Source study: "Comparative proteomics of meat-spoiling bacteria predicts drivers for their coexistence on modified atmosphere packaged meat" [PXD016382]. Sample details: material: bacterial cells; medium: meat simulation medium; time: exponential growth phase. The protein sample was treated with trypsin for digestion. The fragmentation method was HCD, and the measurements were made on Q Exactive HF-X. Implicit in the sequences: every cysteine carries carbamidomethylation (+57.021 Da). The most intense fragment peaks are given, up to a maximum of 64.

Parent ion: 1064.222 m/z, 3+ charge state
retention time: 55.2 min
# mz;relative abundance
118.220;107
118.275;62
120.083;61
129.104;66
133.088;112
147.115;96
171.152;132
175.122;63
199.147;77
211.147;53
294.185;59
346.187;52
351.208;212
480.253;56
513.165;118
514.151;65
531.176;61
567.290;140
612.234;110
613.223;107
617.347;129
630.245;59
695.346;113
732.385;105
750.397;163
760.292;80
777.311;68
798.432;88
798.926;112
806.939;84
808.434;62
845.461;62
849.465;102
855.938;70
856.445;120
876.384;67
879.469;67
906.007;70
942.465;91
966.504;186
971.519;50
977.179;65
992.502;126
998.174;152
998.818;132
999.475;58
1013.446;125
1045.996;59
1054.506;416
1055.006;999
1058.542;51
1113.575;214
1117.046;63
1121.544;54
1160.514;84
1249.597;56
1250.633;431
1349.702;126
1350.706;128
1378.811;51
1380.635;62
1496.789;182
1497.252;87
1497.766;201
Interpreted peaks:
171.152	a2
175.122	y1
199.147	b2
346.187	y3
617.347	y6
845.461	y8
849.465	b15++
906.007	b16++
992.502	y9
998.174	y26+++
1058.542	p-NH3+++
1121.544	y10
1249.597	y11
1380.635	y12
Best hit: VVPIVHNRPIEDVNDIMQEM(+15.99)IDGTINGR
Estimated probability: 90%
Elemental formula: C135H224N40O45S2
Calculated monoisotopic mass: 3189.5911 Da
Bond coverage: 10 of 27
Neutral mass: 3189.644 Da
Stretches of unproven order: P3-D15, I21-D22, G23-I25, N26-G27
Further peaks fit a co-eluting peptide: ENGDDVFVHFSAIQSEGFK, 2+, precursor 1063.51. Ions: y1 147.115, y2 294.185, y3 351.208, y4 480.253, b5 531.176, y5 567.290, b6 630.245, y6 695.346, y7 808.434, b8 876.384, y8 879.469, y9 966.504, b9 1013.446, y10 1113.575, b10 1160.514, y11 1250.633, y12 1349.702